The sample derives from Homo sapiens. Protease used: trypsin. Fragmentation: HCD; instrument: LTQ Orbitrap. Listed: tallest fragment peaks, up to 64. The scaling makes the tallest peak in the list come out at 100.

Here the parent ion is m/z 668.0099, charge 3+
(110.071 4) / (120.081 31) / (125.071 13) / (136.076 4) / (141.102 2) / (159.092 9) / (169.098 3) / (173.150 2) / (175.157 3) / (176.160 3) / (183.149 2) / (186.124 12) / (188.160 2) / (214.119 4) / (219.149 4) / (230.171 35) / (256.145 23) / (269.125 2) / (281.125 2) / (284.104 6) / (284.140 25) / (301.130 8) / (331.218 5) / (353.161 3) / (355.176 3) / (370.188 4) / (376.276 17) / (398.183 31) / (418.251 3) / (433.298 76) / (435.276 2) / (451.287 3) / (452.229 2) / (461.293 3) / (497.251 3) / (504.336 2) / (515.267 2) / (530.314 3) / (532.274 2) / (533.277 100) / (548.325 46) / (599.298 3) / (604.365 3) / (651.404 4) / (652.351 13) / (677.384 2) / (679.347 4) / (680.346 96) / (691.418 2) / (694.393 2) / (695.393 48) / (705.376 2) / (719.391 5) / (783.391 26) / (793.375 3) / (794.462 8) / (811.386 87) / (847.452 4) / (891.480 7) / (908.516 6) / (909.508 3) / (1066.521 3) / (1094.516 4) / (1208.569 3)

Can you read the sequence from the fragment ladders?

Precursor (3+) at m/z 668.0099: neutral mass 2001.008 Da.

y ladder from the C-terminus, baseline water + proton = 19.018:
y1 376.276: +357.258 = K(+229.16)
y2 433.298: +57.022 = G
y3 548.325: +115.027 = D
y4 695.393: +147.068 = F
y5 794.462: +99.069 = V
Last y -> MH+ (whole peptide): 1207.55 = a stretch that the mass alone does not identify

From a start of one proton (1.007), the b ions read from the N-terminal end:
b1 331.218: +330.211 = T with the terminal +229.16
b2 418.251: +87.033 = S
b3 533.277: +115.026 = D
b4 680.346: +147.069 = F
b5 811.386: +131.040 = M
b7 1094.516: +283.130 = a gap that could be P + W
b8 1208.569: +114.053 = N

Result: [+229.1629]-TSDFM[283.130]NVFDGK[+229.1629], incomplete where a mass is shown.

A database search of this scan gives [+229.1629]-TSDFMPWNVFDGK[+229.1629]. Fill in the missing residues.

283.130 Da is PW, whose residues add up to 283.132.
Whole peptide: calculated 2001.007 Da, measured 2001.008.

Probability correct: 99%
Ions assigned:
ion	m/z
immonium F	120.081
immonium W	159.092
NV-CO internal	186.124
NV internal	214.119
tag ion	230.171
PW-CO internal	256.145
PW internal	284.140
WN internal	301.130
b1	331.218
y1	376.276
PWN internal	398.183
b2	418.251
y2	433.298
PWNV internal	497.251
b3-H2O	515.267
y3-H2O	530.314
b3	533.277
y3	548.325
a4	652.351
y4-H2O	677.384
b4	680.346
y4	695.393
a5	783.391
b5-H2O	793.375
y5	794.462
b5	811.386
y6-NH3	891.480
a7	1066.521
b7	1094.516
b8	1208.569